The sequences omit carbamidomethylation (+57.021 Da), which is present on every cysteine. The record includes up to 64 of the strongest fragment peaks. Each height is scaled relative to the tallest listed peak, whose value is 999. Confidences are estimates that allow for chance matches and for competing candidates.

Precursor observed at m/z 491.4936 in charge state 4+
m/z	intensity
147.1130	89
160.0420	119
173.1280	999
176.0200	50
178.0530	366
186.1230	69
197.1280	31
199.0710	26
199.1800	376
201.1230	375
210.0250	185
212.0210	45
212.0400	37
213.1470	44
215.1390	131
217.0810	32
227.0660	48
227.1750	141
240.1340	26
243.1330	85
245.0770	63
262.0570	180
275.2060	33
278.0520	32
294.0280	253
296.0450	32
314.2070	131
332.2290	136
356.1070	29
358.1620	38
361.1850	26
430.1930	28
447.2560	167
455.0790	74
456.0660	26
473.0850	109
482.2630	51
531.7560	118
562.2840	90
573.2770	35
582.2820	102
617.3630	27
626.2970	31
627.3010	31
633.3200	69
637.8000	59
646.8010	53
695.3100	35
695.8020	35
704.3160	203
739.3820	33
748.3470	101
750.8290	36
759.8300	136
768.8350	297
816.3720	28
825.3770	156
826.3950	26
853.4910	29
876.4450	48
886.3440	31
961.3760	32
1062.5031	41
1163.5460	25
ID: SLLLEDETGEKDAN[+0.9840]DGKK
Probability: 99%
Modifications: deamidation on N14
Formula: C81H135N21O35
Calculated mass: 1961.9429 Da
Precursor error: +1.2 ppm
Intensity explained: 69%
Bonds covered: 15 of 17
Precursor neutral mass: 1961.945 Da
Stretches of unproven order: S1-L2, G9-E10
Assigned peaks:
147.1130: y1
173.1280: a2
186.1230: int. GK
199.1800: int. LL-28
201.1230: b2
215.1390: int. LE-28
217.0810: int. ED-28
227.0660: int. ED-18
227.1750: int. LL
243.1330: int. LE
245.0770: int. ED
275.2060: y2
314.2070: b3
332.2290: y3
358.1620: int. LED
430.1930: int. GEKD
447.2560: y4
531.7560: y10^2
562.2840: y5
573.2770: y11-18^2
582.2820: y11^2
633.3200: y6
637.8000: y12-18^2
646.8010: y12^2
695.3100: y13-18^2
695.8020: y13-17^2
704.3160: y13^2
748.3470: y7
759.8300: y14-18^2
768.8350: y14^2
816.3720: b15^2
825.3770: y15^2
876.4450: y8
1062.5031: y10
1163.5460: y11

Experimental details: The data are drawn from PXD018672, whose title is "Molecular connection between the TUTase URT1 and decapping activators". Sampled organism(s): Arabidopsis thaliana. Digestion enzyme: trypsin.